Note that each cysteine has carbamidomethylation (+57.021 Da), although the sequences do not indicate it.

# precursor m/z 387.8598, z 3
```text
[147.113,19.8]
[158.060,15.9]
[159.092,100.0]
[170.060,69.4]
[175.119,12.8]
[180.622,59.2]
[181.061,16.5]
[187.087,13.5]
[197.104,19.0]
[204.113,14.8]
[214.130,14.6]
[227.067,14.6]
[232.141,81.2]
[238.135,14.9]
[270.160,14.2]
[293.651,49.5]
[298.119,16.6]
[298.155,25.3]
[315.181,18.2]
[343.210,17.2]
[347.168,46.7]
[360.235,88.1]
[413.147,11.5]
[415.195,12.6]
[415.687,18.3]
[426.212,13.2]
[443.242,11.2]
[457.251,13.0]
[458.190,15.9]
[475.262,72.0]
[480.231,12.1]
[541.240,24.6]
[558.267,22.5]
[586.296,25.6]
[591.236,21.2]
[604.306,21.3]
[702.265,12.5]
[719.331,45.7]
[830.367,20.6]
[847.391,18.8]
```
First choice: KWQDEDGRK, 98%
Calculated mass: 1160.5574 Da
Mass error: +0.1 ppm
Share of listed intensity explained: 64%
Cleavages seen: 6 of 8
Source protein: Large ribosomal subunit protein uL3 (RPL3, F6UUX5)
Labelled peaks:
y1	147.113
imm W	159.092
y3++	180.622
internal-GR	214.130
y4++	238.135
y5-H2O++	293.651
b2-NH3	298.155
b2	315.181
y3-NH3	343.210
y3	360.235
y7-H2O++	415.195
y7-NH3++	415.687
b3-NH3	426.212
b3	443.242
y4-H2O	457.251
y4	475.262
b4-NH3	541.240
b4	558.267
y5-H2O	586.296
y5	604.306
y6	719.331
y7-NH3	830.367
y7	847.391

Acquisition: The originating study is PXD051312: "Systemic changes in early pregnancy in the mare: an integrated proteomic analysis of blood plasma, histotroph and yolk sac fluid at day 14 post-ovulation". The sample is from Equus caballus. Protease used: trypsin. Dissociation method: HCD.